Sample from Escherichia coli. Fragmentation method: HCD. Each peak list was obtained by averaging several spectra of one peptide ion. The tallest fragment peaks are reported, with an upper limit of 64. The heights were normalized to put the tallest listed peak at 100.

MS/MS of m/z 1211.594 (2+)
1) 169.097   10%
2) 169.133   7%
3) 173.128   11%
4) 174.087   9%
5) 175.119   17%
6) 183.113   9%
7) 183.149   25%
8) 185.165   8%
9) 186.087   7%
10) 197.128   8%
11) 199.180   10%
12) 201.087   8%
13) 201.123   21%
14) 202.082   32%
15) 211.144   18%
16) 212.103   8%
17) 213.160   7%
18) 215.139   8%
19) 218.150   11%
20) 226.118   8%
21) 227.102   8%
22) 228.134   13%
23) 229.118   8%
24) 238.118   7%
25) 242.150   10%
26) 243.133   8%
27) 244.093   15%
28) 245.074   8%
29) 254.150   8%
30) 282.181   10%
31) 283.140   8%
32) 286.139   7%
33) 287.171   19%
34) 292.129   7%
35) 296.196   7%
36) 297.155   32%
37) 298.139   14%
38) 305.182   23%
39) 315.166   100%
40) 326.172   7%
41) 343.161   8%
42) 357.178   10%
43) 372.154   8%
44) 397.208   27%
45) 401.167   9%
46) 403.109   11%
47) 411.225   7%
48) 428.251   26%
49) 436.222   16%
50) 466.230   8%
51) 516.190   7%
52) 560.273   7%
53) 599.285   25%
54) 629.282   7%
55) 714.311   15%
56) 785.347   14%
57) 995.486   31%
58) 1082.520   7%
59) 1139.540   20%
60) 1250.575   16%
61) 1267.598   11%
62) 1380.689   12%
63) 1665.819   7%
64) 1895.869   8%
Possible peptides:
  NSLLVDN(+0.98)GDLIQGSPLADYMSAK - 99%
Modifications: deamidation on N7; Molecular formula: C104H168N26O38S; Theoretical neutral mass: 2421.1734 Da; Intensity explained: 72%; Cleavages seen: 16 of 22; Order taken from the database: N1-S2, D6-N7, G8-L10, P15-L16, A22-K23
What each peak is: y2 at 218.150, y3 at 305.182, y4 at 436.222, y5 at 599.285, y6 at 714.311, y7 at 785.347, y9 at 995.486, y10 at 1082.520, y11 at 1139.540, y12 at 1267.598, y13 at 1380.689, y16 at 1665.819, y18 at 1895.869, b2 at 202.082, b3 at 315.166, b4 at 428.251, y2-17 at 201.123, y12-17 at 1250.575, b3-18 at 297.155, b3-17 at 298.139, b4-17 at 411.225, a2 at 174.087, a3 at 287.171, internal-PL-28 at 183.149, internal-LV-28 at 185.165, internal-QG at 186.087, internal-PL at 211.144, internal-LV at 213.160, internal-DL at 229.118, internal-IQ at 242.150, internal-PLA at 282.181, internal-GDL at 286.139, internal-PLAD at 397.208, internal-N(+0.98)GDL at 401.167, internal-DN(+0.98)GD at 403.109, internal-PLADY at 560.273